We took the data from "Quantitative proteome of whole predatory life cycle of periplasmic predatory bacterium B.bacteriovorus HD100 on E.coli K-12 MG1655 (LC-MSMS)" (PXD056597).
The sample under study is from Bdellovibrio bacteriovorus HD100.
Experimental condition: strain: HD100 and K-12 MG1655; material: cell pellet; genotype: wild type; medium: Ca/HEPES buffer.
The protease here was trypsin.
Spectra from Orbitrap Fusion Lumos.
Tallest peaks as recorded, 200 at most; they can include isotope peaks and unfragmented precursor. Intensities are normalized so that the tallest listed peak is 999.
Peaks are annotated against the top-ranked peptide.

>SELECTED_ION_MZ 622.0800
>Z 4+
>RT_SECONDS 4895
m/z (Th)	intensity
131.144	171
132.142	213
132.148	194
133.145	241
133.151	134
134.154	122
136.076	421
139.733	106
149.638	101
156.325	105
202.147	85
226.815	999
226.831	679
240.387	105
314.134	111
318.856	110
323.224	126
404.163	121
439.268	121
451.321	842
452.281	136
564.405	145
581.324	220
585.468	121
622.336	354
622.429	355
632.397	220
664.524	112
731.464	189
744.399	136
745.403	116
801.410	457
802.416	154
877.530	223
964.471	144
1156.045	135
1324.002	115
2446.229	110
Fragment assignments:
  131.144 reporter
  132.142 reporter
  132.148 reporter
  133.145 reporter
  133.151 reporter
  134.154 reporter
  136.076 imm(Y)
  314.134 int(PDT)
  439.268 y5^2
  451.321 y1
  452.281 b1
  564.405 y2
  581.324 b2
  801.410 b4
  802.416 b4+i
  877.530 y5
  964.471 b5
Match: [TMTpro]-FEYGYVDDTTLPDTIK[TMTpro]
Estimated probability: 99%
Modified residues: a TMTpro tag on the N-terminus and a TMTpro tag on K16 | Chemical formula: C102[13C]14H175N19[15N]4O36 | Cleavages seen: 7 of 15 | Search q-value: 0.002 | Order not fixed by the main ion series: Y3-G4, V6-L11, P12-T14